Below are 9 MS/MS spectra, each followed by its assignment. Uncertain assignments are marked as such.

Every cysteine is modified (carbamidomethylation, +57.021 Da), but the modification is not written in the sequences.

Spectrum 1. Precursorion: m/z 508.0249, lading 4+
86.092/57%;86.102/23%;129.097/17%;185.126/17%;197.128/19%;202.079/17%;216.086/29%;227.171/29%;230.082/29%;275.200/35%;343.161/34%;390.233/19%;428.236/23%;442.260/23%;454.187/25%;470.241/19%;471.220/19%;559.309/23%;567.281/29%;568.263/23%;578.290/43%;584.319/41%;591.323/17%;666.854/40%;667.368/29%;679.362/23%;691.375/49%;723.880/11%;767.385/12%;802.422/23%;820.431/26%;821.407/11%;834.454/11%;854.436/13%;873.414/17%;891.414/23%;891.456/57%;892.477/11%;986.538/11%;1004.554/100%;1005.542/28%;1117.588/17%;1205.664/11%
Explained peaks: y2 +KK = 275.200, y3 +D = 390.233, y5 +GM = 578.290, y6 +L = 691.375, y7 +E = 820.431, y8 +A = 891.456, y9 +I = 1004.554, y10 +L = 1117.588, y10^2 = 559.309, y12^2 +SQ = 666.854, y18^2 = 986.538, b5 = 471.220, b6 +L = 584.319, y7-H2O = 802.422, y8-H2O = 873.414, b5-NH3 = 454.187, b6-NH3 = 567.281, b7-H2O = 679.362, b8-NH3 = 767.385, internal-AL = 185.126, internal-LL = 227.171, internal-LDN = 343.161, internal-LLSQ = 442.260, y9 M+1 = 1005.542
Top candidate: GALDNLLSQLIAELGMDKK
Match confidence: 0.99
Next best: none in contention
Precursor mass error: -10.8 ppm
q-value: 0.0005
Stretches of unproven order: A2-N5, S8-Q9, G15-M16

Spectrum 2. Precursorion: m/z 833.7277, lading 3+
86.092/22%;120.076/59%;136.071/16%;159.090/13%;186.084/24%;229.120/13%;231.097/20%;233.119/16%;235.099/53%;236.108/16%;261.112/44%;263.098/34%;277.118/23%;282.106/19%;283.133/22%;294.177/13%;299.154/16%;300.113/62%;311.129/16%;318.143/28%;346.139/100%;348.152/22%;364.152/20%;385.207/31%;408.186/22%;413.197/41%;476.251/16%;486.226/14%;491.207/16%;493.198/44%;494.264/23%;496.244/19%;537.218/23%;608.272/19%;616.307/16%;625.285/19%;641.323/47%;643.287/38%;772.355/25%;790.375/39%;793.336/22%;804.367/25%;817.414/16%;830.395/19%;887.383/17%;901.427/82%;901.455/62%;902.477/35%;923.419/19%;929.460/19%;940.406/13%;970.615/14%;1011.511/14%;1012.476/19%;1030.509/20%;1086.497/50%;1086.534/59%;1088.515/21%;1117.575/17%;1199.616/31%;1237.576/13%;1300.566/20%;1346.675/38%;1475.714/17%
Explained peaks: y2 +FK = 294.177, y4 +EA = 494.264, y5 +F = 641.323, y6 +Y = 804.367, y7 +P = 901.455, y9 +GQ = 1086.534, y10 +L = 1199.616, y11 +F = 1346.675, y12 +E = 1475.714, b2 +DF = 263.098, b3 +T = 364.152, b5 +FP = 608.272, b8 +SDI = 923.419, b11 +TEF = 1300.566, y4-H2O = 476.251, y8-H2O = 1011.511, y8-NH3 = 1012.476, b3-H2O = 346.139, b4-H2O = 493.198, a2 = 235.099, internal-PSD-H2O = 282.106, internal-PSD = 300.113, internal-FEA = 348.152, internal-PYF = 408.186, internal-PSDI = 413.197, internal-PSDITE = 643.287
Top candidate: DFTFPSDITEFLGQPYFEAFK
Match confidence: 0.99
Next best: none in contention
Precursor mass error: -2.8 ppm
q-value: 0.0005
Stretches of unproven order: D1-F2, F4-P5, S6-I8, G13-Q14, E18-A19, F20-K21

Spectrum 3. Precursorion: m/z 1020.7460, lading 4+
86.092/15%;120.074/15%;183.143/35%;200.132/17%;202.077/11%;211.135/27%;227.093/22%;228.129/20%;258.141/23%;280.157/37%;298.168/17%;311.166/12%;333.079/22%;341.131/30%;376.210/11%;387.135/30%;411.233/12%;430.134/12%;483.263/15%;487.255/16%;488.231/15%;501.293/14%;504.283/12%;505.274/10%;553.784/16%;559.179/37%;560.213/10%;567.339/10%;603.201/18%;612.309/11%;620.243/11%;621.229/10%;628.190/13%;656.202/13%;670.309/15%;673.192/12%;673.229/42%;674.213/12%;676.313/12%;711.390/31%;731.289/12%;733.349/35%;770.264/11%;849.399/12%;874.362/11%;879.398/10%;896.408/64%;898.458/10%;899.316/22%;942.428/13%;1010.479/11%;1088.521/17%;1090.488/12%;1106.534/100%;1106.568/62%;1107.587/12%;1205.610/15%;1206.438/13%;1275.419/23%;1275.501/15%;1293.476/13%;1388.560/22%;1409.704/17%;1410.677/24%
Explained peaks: y3 +TQK = 376.210, y4 +Q = 504.283, y6 +GD = 676.313, y7 +G = 733.349, y8 +Y = 896.408, y10 +PL = 1106.534, y10^2 = 553.784, y11 +V = 1205.610, y13 +GF = 1409.704, b3 +CGD = 333.079, b4 +P = 430.134, b5 +E = 559.179, b6 +N = 673.229, b7 +P = 770.264, b8 +E = 899.316, b10 +CF = 1206.438, b11 +S = 1293.476, y2-NH3 = 258.141, y4-NH3 = 487.255, y8-NH3 = 879.398, y10-H2O = 1088.521, b6-NH3 = 656.202, b11-H2O = 1275.419, b12-H2O = 1388.560, internal-SN = 202.077, internal-LN = 228.129, internal-PEC = 387.135, internal-PECFS = 621.229
Top candidate: CGDPENPECFSLLNITIPISLSNVGFVPLYGGDQTQK
Match confidence: 0.90
Next best: none in contention
Precursor mass error: -2.6 ppm
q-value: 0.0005
Stretches of unproven order: C1-D3, C9-F10, L12-V24, G25-F26, P28-L29, G32-D33, T35-K37

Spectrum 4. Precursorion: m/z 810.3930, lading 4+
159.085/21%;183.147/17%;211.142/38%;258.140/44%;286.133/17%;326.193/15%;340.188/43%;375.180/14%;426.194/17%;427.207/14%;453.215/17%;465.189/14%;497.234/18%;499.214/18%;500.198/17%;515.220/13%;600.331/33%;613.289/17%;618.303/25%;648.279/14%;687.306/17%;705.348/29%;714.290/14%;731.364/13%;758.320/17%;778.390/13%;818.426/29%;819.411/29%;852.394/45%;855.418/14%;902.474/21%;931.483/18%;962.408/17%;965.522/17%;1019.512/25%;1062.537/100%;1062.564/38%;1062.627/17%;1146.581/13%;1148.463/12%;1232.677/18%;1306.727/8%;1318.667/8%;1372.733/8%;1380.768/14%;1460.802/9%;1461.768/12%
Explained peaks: y5 = 618.303, y6 +S = 705.348, y7 +F = 852.394, y8 +L = 965.522, y9 +P = 1062.564, y11 +GI = 1232.677, y26^2 = 1461.768, y26^4 = 731.364, y28^4 +TS = 778.390, b10 = 962.408, b11 +W = 1148.463, y5-H2O = 600.331, y14-NH3^2 = 818.426, b5-H2O = 427.207, b8-H2O = 758.320, internal-PLE = 340.188
Top candidate: QTSGATTEADWVPLELCFGIPLFSSELNR
Match confidence: 0.90
Next best: none in contention
Precursor mass error: -6.9 ppm
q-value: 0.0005
Stretches of unproven order: T2-S3, G4-D10, V12-F18, G19-I20, S25-R29

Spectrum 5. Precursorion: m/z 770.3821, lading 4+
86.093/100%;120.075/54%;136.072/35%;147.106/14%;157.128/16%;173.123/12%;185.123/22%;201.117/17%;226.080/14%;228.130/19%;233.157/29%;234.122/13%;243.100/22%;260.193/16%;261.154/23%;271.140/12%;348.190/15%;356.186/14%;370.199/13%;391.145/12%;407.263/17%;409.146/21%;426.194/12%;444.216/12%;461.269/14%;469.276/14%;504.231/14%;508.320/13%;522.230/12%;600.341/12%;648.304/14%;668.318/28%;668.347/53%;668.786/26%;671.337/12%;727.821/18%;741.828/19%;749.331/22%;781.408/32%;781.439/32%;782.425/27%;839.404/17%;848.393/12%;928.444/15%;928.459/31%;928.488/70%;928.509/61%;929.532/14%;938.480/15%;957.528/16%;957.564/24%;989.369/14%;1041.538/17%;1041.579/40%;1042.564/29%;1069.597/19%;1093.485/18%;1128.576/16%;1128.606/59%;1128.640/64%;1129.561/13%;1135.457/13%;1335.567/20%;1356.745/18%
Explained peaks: y2 +LK = 260.193, y3 +F = 407.263, y4 +T = 508.320, y5 +C = 668.347, y6 +L = 781.439, y7 +F = 928.488, y8 +L = 1041.579, y9 +S = 1128.606, y15^2 = 929.532, b2 +LA = 185.123, b3 +Y = 348.190, b10 = 1093.485, b12 +QN = 1335.567, b12^2 = 668.318, b13^2 +F = 741.828, a1 = 86.093, a2 = 157.128, internal-IQN = 356.186, internal-LSLF = 461.269, internal-IQNL = 469.276, internal-FLCT = 522.230
Top candidate: LAYSNGKDDEQNFIQNLSLFLCTFLK
Match confidence: 0.99
Next best: none in contention
Precursor mass error: -5.7 ppm
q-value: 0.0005
Stretches of unproven order: L1-A2, S4-E10, I14-L17, L25-K26

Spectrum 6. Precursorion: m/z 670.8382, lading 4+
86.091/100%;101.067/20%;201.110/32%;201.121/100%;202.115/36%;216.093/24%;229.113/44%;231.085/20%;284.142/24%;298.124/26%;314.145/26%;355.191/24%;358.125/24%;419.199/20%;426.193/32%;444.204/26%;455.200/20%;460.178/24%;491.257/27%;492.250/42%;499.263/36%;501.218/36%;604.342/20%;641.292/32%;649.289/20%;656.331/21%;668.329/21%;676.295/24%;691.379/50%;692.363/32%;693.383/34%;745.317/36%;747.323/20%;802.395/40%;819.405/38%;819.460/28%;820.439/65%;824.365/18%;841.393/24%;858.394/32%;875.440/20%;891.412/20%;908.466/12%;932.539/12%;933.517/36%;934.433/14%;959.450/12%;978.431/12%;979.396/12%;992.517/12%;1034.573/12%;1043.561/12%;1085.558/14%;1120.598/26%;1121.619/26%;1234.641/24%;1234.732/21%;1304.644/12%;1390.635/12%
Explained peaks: y4 = 491.257, y5 +L = 604.342, y6 +S = 691.379, y7 +Q = 819.460, y8 +L = 932.539, y10 +ST = 1120.598, b2 +DL = 229.113, b4 +SQ = 444.204, b6 +MT = 676.295, y7-NH3 = 802.395, b4-H2O = 426.193, b7-H2O = 745.317, b8-H2O = 858.394, b9-H2O = 959.450, a2 = 201.121, imm Q = 101.067, y10 M+1 = 1121.619
Top candidate: DLSQMTSITQNDIISTLQSLNMVK
Match confidence: 0.90
Next best: none in contention
Precursor mass error: -8.3 ppm
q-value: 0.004
Stretches of unproven order: D1-L2, S3-Q4, M5-T6, S7-I14, S15-T16, N21-K24

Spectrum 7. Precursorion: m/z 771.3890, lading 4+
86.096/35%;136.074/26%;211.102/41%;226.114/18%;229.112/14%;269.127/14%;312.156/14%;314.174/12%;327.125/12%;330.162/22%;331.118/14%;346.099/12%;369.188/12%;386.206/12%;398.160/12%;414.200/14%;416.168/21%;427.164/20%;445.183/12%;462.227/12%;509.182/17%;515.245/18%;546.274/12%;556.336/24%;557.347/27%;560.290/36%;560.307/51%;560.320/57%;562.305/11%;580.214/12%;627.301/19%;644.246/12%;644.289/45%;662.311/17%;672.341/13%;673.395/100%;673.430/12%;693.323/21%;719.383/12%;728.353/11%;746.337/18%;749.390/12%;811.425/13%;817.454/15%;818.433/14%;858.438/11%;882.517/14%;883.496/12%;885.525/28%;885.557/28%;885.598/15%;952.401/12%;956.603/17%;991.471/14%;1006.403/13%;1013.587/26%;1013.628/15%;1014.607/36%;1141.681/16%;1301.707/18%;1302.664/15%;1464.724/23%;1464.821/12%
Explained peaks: y5 = 560.320, y6 +L = 673.395, y8 +LV = 885.557, y9 +A = 956.603, y10 +G = 1013.628, y11 +Q = 1141.681, y12 +C = 1301.707, y13 +Y = 1464.724, b2 +(+42.01)-SV = 229.112, b3 +T = 330.162, b4 +D = 445.183, b6 +QA = 644.289, b9 +FVT = 991.471, b2-H2O = 211.102, b3-H2O = 312.156, internal-LGQS = 386.206, internal-YCQG = 509.182, imm L/I = 86.096, imm Y = 136.074
Top candidate: (+42.01)-SVTDQAFVTLATNDIYCQGALVLGQSLR
Match confidence: 0.90
Next best: none in contention
Precursor mass error: -5.6 ppm
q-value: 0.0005
Stretches of unproven order: S1-V2, Q5-A6, F7-T9, L10-I15, L21-V22, G24-R28

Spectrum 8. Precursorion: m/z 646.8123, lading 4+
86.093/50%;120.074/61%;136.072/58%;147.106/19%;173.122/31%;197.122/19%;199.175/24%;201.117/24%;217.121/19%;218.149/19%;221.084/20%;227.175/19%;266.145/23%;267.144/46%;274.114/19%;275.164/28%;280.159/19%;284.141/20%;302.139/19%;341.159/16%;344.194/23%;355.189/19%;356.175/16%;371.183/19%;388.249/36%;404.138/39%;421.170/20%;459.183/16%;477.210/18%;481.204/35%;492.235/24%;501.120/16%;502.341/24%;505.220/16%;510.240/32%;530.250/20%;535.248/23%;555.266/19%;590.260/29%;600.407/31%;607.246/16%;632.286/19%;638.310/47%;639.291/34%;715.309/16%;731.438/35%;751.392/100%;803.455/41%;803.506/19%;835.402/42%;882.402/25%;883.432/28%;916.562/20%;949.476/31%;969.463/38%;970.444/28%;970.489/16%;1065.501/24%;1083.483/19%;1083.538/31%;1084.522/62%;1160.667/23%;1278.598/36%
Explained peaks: y2 +AK = 218.149, y5 +QEY = 638.310, y6 +L = 751.392, y8 +SM = 969.463, b4 = 481.204, b8 = 835.402, y2-NH3 = 201.117, y4-H2O = 492.235, y9-H2O = 1065.501, a2 = 267.144, internal-GPVT = 355.189, internal-LQE = 371.183, internal-QEY = 421.170, imm L/I = 86.093, imm Y = 136.072
Top candidate: FFEGPVTGIFSGYVNSMLQEYAK
Match confidence: 0.90
Next best: none in contention
Precursor mass error: -6.0 ppm
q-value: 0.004
Stretches of unproven order: F1-G4, P5-G8, I9-N15, S16-M17, Q19-Y21, A22-K23

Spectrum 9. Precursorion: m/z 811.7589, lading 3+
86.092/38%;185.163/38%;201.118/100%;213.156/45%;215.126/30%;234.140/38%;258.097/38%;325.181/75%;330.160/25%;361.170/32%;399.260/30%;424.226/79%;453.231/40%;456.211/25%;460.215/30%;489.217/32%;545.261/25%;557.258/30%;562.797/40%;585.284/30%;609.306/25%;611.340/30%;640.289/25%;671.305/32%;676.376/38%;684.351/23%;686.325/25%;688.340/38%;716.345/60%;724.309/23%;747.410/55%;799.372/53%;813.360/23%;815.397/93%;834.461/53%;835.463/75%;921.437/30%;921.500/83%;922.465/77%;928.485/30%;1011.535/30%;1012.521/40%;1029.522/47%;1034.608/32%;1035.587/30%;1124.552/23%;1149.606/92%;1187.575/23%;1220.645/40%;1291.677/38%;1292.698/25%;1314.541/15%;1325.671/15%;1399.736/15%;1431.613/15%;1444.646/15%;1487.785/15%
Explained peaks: no ion series assigned
Top candidate: unassigned

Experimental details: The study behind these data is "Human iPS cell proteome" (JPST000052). The sample was sourced from Homo sapiens. Tryptic digest of iPS cell lysate analysed by one-shot nano LC-MS/MS on meter-scale monolithic silica capillary columns with a TripleTOF 5600. Sample details: strain: 201B7 (induced pluripotent stem cell line); material: cells. Proteolytic enzyme: trypsin. Which instrument? TripleTOF 5600.